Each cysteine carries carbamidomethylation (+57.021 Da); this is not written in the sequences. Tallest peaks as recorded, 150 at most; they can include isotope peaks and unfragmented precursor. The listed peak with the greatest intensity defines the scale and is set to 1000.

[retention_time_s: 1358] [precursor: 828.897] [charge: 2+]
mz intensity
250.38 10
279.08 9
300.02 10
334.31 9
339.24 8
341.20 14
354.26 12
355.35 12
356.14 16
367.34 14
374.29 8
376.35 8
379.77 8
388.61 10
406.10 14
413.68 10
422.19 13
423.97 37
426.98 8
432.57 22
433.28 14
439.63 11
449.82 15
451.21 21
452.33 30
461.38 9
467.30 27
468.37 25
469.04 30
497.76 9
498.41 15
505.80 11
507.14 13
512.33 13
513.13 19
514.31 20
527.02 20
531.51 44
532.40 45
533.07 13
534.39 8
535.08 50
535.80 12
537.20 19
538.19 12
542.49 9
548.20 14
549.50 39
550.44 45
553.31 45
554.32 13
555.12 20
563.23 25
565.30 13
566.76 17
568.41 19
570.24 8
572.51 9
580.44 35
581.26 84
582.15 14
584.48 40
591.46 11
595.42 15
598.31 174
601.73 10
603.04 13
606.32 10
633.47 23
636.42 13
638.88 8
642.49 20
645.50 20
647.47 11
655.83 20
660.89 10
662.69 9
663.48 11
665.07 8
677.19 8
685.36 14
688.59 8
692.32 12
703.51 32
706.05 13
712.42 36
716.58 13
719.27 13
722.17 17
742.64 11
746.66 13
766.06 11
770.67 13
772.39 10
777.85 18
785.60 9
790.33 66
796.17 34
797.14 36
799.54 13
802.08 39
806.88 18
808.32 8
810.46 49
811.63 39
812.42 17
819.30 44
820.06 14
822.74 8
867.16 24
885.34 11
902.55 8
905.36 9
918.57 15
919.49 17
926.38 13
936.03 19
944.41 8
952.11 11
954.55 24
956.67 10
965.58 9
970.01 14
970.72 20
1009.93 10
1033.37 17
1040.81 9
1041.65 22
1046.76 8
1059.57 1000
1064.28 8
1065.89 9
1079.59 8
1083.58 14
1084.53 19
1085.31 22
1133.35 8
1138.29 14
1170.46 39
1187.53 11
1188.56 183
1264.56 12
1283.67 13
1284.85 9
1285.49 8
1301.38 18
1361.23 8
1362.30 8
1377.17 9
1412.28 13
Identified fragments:
703.51 y6
790.33 y7 +S
1059.57 y10 +PGD
1188.56 y11 +E
598.31 b6
954.55 b10
1041.65 y10-H2O
1170.46 y11-H2O
451.21 b5-H2O
452.33 b5-NH3
580.44 b6-H2O
581.26 b6-NH3
582.15 b6-NH3 isotope
First choice: GANLLEPGDSPSENTR
Estimated probability: 90%
Chemical formula: C67H109N21O28 | Monoisotopic mass: 1655.7751 Da | From protein: Glutamine synthetase (glnA_1, A0A136WDX0) | Position in protein: 331-346 | Protein's organism: Anaerotignum neopropionicum | Neutral mass: 1655.779 Da

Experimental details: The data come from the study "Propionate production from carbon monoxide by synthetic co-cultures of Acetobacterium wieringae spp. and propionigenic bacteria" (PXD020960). Species in the dataset: Acetobacterium wieringae and Anaerotignum neopropionicum DSM 3847. Recorded for this sample: strain: Acetobacterium wieringae strain JM + Anaerotignum neopropionicum DSM 3847; material: cell pellet; treatment: carbon monoxide with 20 mM acetate; medium: basal medium with 1 mM formate, 0.1 g/L yeast extract, 20 mM acetate, CO/N2/CO2 (50:30:20) headspace; time: day 15; extract: SDS lysate, in-gel trypsin digest; fraction: gel slice 1. The protease here was trypsin. Tandem mass spectra were obtained on LTQ Orbitrap by means of CID fragmentation. MS2 resolution: low (0.5 m/z tolerance).